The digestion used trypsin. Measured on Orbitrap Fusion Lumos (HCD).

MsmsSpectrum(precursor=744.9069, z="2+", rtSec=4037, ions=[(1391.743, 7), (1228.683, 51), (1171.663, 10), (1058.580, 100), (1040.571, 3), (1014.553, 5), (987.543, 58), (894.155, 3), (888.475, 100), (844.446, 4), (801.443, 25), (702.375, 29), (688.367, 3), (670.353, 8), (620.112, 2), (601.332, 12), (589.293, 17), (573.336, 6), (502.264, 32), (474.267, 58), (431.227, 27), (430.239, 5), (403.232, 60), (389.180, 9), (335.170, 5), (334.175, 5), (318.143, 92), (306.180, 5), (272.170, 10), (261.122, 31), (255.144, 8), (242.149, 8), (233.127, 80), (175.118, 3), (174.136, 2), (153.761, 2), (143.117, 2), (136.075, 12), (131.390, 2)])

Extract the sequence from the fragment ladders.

The neutral mass of the precursor (m/z 744.9069, 2+) is 1487.799 Da.

y fragments, read from the C-terminus, starting with one water and one proton (19.018):
y1 175.118: +156.100 = R
y2 272.170: +97.052 = P
y4 474.267: +202.097 = a gap that may be A + M, or T + T (this step gives no order)
y5 589.293: +115.026 = D
y6 702.375: +113.082 = L/I
y7 801.443: +99.068 = V
y8 888.475: +87.032 = S
y9 987.543: +99.068 = V
y10 1058.580: +71.037 = A
y11 1171.663: +113.083 = L/I
y12 1228.683: +57.020 = G
y13 1391.743: +163.060 = Y
Subtracting the last y ion from MH+: 97.06 = P

Stepping through the b ions from the N-terminus, beginning from a proton (1.007):
b2 261.122: +260.115 = a gap that may be L/I + M(+15.99), or P + Y (this step gives no order)
b3 318.143: +57.021 = G
b4 431.227: +113.084 = L/I
b5 502.264: +71.037 = A
b6 601.332: +99.068 = V
b7 688.367: +87.035 = S

So far the sequence reads PYGLAVSVLD<gap 202.097>PR, with masses in place of the unread parts. L is written for L/I.

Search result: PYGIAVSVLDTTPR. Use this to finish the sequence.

TT accounts for the 202.097 gap (calc. 202.095).
Peptide mass: 1487.798 Da (calculated).

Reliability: 0.99
Fragment matches:
mz,ion
136.075,imm. Y
175.118,y1
233.127,a2
242.149,GIA internal
255.144,y2-NH3
261.122,b2
272.170,y2
318.143,b3
334.175,YGI internal
403.232,a4
431.227,b4
474.267,y4
502.264,b5
573.336,a6
589.293,y5
601.332,b6
670.353,b7-H2O
688.367,b7
702.375,y6
801.443,y7
888.475,y8
987.543,y9
1040.571,y10-H2O
1058.580,y10
1171.663,y11
1228.683,y12
1391.743,y13